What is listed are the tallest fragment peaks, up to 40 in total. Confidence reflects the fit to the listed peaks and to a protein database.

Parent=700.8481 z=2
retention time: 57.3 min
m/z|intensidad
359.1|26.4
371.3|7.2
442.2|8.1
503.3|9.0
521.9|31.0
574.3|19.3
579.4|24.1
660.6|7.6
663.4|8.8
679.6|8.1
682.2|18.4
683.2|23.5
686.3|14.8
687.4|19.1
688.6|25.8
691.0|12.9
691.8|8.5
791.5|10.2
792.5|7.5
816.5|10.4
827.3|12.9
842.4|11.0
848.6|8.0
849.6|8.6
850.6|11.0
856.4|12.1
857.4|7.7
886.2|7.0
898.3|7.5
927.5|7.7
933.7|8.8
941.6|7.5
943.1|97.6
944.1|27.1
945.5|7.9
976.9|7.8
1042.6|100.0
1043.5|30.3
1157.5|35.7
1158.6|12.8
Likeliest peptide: SGVDPEEIANELK [99%]
Modifications: none; Molecular formula: C59H97N15O24; Precursor error: -1.0 ppm; Intensity explained: 52%; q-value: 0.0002; Order not shown by the fragments: S1-V3, N10-K13
Peak assignments: 503.3: y4 | 574.3: y5 | 687.4: y6 | 816.5: y7 | 945.5: y8 | 1042.6: y9 | 521.9: y9²⁺ | 1157.5: y10 | 579.4: y10²⁺ | 359.1: b4 | 827.3: b8 | 898.3: b9 | 371.3: y3-H2O | 927.5: y8-H2O | 686.3: a7 | 1043.5: y9 M+1 | 1158.6: y10 M+1

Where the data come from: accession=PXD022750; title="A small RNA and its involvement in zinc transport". In terms of species, the sample is from Haloferax volcanii. Protease for the digest: trypsin. Which instrument and fragmentation? LTQ Orbitrap Velos and CID. Low-resolution MS/MS; allow 0.5 m/z on fragment masses.